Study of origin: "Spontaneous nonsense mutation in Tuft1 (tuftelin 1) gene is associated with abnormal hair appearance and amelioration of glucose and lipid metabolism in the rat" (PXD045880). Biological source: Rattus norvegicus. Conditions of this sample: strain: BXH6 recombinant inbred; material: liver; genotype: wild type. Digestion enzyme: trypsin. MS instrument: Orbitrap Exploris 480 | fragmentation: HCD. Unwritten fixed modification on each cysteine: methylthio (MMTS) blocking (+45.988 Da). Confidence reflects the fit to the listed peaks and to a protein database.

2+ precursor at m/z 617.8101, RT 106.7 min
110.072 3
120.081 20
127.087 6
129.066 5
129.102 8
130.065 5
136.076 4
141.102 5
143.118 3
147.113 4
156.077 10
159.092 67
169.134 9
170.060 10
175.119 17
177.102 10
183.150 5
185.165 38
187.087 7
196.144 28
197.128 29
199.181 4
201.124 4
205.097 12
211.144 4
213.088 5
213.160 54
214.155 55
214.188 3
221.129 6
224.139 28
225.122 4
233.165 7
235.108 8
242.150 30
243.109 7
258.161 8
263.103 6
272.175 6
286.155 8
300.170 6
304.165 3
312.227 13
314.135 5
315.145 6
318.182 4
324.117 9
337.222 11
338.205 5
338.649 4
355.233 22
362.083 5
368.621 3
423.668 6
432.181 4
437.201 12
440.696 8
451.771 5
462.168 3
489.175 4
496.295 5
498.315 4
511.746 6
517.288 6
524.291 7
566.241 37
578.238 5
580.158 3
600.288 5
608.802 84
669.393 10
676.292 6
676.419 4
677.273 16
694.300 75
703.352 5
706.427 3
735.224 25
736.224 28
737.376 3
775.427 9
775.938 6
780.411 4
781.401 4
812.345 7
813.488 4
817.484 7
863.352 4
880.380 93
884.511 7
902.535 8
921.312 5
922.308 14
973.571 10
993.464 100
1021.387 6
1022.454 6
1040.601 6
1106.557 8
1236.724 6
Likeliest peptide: QLLWQELCR - 0.99
PTMs: only the fixed ones
Matched intensity: 54%
Bond coverage: 8 of 8
Observed mass: 1233.606 Da
Order taken from the database: none
Fragment annotation: 159.092 imm(W), 175.119 y1, 214.155 a2, 224.139 b2-H2O, 225.122 b2-NH3, 242.150 b2, 272.175 int(LW-CO), 300.170 int(LW), 315.145 int(WQ), 324.117 y2, 337.222 b3-H2O, 338.205 b3-NH3, 338.649 y5-H2O^2, 355.233 b3, 432.181 y6-NH3^2, 437.201 y3, 440.696 y6^2, 524.291 b4-NH3, 566.241 y4, 608.802 p-H2O^2, 676.292 y5-H2O, 677.273 y5-NH3, 694.300 y5, 780.411 b6-H2O, 863.352 y6-NH3, 880.380 y6, 993.464 y7, 1106.557 y8